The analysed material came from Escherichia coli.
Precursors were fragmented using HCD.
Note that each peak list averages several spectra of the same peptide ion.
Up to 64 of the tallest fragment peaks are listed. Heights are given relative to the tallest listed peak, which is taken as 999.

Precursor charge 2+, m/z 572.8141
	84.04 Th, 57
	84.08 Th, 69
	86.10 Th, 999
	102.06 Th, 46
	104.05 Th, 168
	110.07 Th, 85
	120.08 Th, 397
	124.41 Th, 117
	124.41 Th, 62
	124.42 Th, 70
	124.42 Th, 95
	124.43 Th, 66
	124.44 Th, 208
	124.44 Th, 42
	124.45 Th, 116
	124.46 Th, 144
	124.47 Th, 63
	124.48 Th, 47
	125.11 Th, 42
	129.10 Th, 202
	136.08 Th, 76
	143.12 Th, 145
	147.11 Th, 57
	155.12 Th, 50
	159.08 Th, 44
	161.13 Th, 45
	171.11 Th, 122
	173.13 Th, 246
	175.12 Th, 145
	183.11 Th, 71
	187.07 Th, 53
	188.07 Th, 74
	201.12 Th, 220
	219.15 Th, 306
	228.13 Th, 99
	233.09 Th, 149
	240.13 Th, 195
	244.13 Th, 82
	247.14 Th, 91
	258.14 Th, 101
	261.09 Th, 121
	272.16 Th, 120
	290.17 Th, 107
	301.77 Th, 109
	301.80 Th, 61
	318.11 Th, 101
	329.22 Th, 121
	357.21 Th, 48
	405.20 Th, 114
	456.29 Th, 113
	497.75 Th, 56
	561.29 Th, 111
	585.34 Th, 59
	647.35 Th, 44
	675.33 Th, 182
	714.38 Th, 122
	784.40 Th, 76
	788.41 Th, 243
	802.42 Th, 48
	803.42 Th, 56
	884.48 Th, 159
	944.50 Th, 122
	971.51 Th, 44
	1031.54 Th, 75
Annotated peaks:
immonium K-NH3 84.08
immonium L/I 86.10
y1-H2O 129.10
y1 147.11
a2 173.13
b2-H2O 183.11
b2 201.12
b3-H2O 240.13
SGV internal 244.13
b3 258.14
y2-H2O 272.16
y2 290.17
a4 329.22
b4 357.21
y3 405.20
y5 561.29
y6 675.33
y7 788.41
y9 944.50
y10 1031.54
ID: LSGVLNGVDE[+14.0157]K, probability 55%; or LSGVLNGVDEK[+14.0157], probability 40%